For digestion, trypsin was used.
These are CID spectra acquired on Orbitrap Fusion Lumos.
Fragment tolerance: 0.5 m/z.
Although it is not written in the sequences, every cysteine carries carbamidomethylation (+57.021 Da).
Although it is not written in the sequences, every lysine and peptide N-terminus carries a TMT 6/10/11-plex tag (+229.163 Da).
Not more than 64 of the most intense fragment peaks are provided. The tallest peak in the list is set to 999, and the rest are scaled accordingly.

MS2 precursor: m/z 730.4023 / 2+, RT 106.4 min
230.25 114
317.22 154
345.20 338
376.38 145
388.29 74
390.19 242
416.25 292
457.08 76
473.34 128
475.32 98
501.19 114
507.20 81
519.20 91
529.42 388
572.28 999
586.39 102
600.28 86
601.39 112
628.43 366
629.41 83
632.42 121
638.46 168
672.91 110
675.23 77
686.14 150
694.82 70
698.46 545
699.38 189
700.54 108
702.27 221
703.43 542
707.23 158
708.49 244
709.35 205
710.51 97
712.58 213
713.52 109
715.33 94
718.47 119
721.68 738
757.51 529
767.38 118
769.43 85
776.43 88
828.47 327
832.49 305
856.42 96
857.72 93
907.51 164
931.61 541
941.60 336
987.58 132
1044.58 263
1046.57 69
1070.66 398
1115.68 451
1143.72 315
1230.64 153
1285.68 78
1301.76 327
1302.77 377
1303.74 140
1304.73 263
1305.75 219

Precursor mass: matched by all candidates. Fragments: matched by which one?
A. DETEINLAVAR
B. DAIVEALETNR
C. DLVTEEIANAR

Answer B: DAIVEALETNR. b and y ion matches: 7 for A, 17 for B and 4 for C.

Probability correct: 99%
Peak assignments:
| m/z | ion |
|---|---|
| 390.19 | y3 |
| 519.20 | y4 |
| 632.42 | y5 |
| 703.43 | y6 |
| 832.49 | y7 |
| 931.61 | y8 |
| 1044.58 | y9 |
| 1115.68 | y10 |
| 345.20 | b1 |
| 416.25 | b2 |
| 529.42 | b3 |
| 628.43 | b4 |
| 757.51 | b5 |
| 828.47 | b6 |
| 941.60 | b7 |
| 1070.66 | b8 |
| 1285.68 | b10 |
| 317.22 | a1 |
| 388.29 | a2 |
| 721.68 | precursor-H2O++ |
| 629.41 | b4 iso1 |